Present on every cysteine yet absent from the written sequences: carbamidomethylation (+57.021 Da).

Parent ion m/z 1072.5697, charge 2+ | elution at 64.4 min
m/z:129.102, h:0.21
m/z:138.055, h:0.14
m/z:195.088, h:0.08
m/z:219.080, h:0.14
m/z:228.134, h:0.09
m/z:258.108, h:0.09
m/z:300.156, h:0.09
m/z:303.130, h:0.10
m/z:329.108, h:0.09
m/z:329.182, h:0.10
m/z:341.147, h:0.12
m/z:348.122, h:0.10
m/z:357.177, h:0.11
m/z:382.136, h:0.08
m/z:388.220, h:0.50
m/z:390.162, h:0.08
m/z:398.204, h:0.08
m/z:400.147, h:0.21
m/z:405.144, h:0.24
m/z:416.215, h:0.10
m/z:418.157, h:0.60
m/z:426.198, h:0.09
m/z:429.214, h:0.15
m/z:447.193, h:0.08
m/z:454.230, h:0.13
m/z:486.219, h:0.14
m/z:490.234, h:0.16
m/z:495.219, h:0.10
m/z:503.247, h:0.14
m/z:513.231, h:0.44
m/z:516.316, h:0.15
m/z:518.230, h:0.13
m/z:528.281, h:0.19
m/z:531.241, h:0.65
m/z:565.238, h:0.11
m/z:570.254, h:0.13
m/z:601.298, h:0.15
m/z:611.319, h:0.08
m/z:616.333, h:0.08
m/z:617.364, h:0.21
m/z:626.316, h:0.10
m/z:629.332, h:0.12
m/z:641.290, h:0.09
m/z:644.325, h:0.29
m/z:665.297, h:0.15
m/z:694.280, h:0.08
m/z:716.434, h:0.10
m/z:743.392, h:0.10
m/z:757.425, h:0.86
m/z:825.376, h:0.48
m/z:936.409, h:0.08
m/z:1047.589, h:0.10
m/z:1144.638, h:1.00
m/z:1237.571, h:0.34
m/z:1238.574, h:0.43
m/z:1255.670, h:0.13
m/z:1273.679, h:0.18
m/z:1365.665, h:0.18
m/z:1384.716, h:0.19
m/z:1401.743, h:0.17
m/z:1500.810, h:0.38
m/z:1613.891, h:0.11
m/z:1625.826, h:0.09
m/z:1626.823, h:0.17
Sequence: DSSGALIVQEPPSFVTKPGSK (0.99)
Modified residues: none
Chemical formula: C95H154N24O32
Calculated monoisotopic mass: 2143.1161 Da
Precursor error: +4.1 ppm
Intensity explained: 58%
Bonds covered: 11 of 20
Measured neutral mass: 2143.125 Da
Order taken from the database: D1-A5, P12-F14, P18-K21
Fragment assignments: 388.220 -> y4, 516.316 -> y5, 617.364 -> y6, 716.434 -> y7, 1047.589 -> y10, 1144.638 -> y11, 1273.679 -> y12, 1401.743 -> y13, 1500.810 -> y14, 1613.891 -> y15, 418.157 -> b5, 531.241 -> b6, 644.325 -> b7, 743.392 -> b8, 129.102 -> y1-H2O, 1255.670 -> y12-H2O, 1384.716 -> y13-NH3, 329.108 -> b4-H2O, 400.147 -> b5-H2O, 513.231 -> b6-H2O, 626.316 -> b7-H2O, 390.162 -> a5, 503.247 -> a6, 616.333 -> a7, 228.134 -> internal VQ, 258.108 -> internal QE, 303.130 -> internal SSGA, 329.182 -> internal SGAL, 357.177 -> internal VQE, 429.214 -> internal PPSF, 454.230 -> internal VQEP, 528.281 -> internal PPSFV, 629.332 -> internal PPSFVT

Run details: The biological source of the sample is Homo sapiens. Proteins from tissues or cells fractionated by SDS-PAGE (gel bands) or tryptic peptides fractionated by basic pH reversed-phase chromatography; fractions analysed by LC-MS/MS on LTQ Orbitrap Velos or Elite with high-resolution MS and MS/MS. Conditions of this sample: clinical group: histologically normal; time: fetal; material: heart; extract: basic reversed-phase peptide fractionation; method: basic reversed-phase fractionation, LTQ Orbitrap Elite; fraction: 05. The peptides come from proteins digested with trypsin. Fragmented by HCD.